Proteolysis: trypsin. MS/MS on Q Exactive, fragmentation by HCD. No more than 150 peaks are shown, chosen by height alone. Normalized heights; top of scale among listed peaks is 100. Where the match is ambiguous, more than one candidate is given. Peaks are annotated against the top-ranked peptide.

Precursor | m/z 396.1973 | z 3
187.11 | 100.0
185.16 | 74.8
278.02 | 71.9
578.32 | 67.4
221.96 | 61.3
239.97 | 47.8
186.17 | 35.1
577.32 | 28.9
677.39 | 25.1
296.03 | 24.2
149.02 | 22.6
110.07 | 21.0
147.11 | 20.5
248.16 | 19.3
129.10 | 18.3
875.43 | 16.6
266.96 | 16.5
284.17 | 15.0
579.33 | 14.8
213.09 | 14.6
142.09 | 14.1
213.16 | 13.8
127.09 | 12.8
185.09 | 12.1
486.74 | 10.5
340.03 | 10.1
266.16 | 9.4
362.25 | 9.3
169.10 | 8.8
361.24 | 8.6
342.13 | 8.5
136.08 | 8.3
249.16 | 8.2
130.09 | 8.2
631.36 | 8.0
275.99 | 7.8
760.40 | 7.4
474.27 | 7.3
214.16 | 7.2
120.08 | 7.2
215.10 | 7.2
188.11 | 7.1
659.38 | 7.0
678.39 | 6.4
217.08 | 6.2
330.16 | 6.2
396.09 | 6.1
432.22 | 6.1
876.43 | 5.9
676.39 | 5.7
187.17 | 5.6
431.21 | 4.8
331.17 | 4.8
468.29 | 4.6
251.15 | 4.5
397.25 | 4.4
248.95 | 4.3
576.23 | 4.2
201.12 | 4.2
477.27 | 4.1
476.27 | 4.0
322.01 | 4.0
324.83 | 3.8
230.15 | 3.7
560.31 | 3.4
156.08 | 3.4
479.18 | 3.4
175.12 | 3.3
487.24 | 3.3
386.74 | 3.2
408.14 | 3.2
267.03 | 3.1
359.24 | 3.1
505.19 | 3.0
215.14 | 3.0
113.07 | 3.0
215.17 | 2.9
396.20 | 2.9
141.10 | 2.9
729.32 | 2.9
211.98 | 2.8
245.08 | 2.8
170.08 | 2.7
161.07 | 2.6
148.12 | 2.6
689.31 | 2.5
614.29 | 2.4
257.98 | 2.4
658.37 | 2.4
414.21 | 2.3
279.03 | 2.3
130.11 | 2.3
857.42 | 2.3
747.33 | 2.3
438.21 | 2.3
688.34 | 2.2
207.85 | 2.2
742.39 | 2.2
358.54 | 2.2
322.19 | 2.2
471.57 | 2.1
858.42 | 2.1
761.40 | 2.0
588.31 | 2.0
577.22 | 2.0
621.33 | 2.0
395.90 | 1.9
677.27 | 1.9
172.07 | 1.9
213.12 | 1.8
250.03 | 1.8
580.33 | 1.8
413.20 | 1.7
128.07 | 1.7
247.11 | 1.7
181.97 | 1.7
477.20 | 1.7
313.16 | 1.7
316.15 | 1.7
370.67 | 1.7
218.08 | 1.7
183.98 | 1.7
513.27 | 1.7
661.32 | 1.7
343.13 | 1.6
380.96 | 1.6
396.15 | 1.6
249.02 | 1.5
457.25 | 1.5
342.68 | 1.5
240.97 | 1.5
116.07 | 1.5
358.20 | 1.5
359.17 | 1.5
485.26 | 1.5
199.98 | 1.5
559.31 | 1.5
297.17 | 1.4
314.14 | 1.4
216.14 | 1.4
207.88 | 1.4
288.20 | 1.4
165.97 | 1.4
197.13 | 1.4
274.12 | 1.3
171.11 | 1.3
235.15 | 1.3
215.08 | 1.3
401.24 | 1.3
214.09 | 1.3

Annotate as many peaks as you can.
y1 (147.11), y2 (284.17), y4 (468.29), y5 (631.36), y6 (760.40), y7 (875.43), y7++ (438.21), y8++ (486.74), y8+++ (324.83), b2 (215.10), y1-H2O (129.10), y1-NH3 (130.09), y2-H2O (266.16), y6-H2O (742.39), y7-H2O (857.42), a2 (187.11), int. ALH (322.19), int. DEY (408.14), int. DEYA (479.18), int. PDEY (505.19), int. PDEYA (576.23), imm H (110.07), imm Y (136.08), y1-H2O isotope (130.11), y1 isotope (148.12), a2 isotope (188.11), y8++ isotope (487.24), y6 isotope (761.40), y7-H2O isotope (858.42), y7 isotope (876.43)

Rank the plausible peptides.
DVPDEYALHK
Est. probability: 99%
Probable second peptide in the scan: LVTDLTK, charge 2, m/z 395.24; its peaks: b2 (213.16), y2 (248.16), y3 (361.24), y4 (476.27), y5 (577.32), y6 (676.39)